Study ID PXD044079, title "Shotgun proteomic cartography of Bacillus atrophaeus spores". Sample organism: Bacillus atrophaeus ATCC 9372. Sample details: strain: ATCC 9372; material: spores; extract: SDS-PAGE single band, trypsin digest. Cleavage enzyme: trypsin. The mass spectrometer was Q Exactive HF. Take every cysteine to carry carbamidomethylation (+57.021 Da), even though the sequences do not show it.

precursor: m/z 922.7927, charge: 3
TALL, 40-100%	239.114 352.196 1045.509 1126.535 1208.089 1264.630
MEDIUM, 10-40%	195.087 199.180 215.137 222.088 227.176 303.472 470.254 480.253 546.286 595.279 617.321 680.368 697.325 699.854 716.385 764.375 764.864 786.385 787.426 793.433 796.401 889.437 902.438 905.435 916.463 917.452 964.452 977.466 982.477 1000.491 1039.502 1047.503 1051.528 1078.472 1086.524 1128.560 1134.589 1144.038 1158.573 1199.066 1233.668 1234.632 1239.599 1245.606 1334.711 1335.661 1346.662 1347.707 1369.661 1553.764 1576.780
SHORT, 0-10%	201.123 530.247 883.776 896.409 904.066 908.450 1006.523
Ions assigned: nothing assigned
What it could be: not identified